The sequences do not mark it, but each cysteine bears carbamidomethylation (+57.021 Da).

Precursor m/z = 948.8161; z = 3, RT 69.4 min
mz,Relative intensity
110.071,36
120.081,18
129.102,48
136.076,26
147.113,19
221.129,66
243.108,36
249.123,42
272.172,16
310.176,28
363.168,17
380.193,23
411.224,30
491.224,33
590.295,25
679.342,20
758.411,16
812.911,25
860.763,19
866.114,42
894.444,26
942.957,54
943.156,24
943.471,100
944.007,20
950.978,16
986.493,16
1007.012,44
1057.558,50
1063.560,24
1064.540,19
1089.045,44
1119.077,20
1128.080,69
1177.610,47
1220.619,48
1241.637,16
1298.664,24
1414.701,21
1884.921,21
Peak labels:
y1	147.11
y2	310.18
y3	411.22
y6	758.41
y10	1220.62
y11++	679.34
y12	1414.70
y16	1884.92
y16++	942.96
y17++	1007.01
y18++	1063.56
y19++	1128.08
y20++	1177.61
y21++	1241.64
y22++	1298.66
y22+++	866.11
b2	249.12
b3	363.17
b4	491.22
b5	590.30
b14++	812.91
b15++	894.44
b16++	950.98
y1-H2O	129.10
y19-H2O++	1119.08
a2	221.13
int. NQ	243.11
imm. H	110.07
imm. F	120.08
imm. Y	136.08
Assignment: TFNQVEIKPEMIGHYLGEFSITYK
Probability: 99%
Modifications: none | Elemental formula: C132H198N30O38S | Mass error: +2.1 ppm | Bond coverage: 16 of 23 | Protein: Small ribosomal subunit protein uS19 (RPS15, P62841) | Stretches of unproven order: T1-F2, P9-I12, G17-E18, F19-I21

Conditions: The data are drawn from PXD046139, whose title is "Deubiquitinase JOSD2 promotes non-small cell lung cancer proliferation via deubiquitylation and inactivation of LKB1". The sample comes from Homo sapiens. Conditions of this sample: material: cell lysate affinity pull-down. Cleavage enzyme: trypsin. Instrument: Q Exactive Plus (fragmentation by HCD).